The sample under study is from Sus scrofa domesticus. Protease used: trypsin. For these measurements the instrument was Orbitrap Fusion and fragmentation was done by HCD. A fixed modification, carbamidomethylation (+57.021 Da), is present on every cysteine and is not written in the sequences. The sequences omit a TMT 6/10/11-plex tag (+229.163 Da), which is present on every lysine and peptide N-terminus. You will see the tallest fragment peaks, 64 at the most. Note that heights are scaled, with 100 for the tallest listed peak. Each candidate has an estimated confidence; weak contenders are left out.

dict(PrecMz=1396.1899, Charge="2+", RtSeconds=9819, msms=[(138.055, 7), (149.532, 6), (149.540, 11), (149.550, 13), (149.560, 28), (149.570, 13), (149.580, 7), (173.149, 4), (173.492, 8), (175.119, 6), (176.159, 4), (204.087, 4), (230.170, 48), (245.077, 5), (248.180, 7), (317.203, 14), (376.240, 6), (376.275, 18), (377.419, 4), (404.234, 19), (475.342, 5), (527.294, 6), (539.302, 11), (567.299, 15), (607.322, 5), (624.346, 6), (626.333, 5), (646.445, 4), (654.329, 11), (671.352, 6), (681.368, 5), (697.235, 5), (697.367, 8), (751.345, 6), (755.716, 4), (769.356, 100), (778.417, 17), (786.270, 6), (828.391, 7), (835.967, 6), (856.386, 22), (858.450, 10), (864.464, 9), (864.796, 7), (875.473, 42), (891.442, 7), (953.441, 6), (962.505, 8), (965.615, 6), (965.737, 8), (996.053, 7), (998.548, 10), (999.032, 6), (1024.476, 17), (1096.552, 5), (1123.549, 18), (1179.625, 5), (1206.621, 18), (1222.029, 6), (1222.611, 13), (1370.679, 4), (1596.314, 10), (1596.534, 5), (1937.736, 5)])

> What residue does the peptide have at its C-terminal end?
R (arginine).

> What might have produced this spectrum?
SSYSDSPAVVAEYPFSPPGPPGTPR 0.99

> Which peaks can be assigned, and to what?
y_1 (175.12), y_5 (527.29), y_6 (624.35), y_7 (681.37), y_8 (778.42), y_9 (875.47), y_10 (962.51), y_12 (1206.62), b_1 (317.20), b_2 (404.23), b_3 (567.30), b_4 (654.33), b_5 (769.36), b_6 (856.39), b_7 (953.44), b_8 (1024.48), b_9 (1123.55), b_10 (1222.61), y_6-NH3 (607.32), y_9-NH3 (858.45), b_5-H2O (751.35), a_2 (376.24), a_3 (539.30), a_4 (626.33), a_6 (828.39), tag ion (230.17)

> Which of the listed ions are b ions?
b1, b2, b3, b4, b5, b6, b7, b8, b9 and b10.

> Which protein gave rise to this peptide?
Titin (A0A480SN35), residues 20345 to 20369; number of other genes with the same peptide: 18.

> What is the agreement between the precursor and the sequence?
Since the calculated m/z is 1396.1925, the error works out to -1.8 ppm.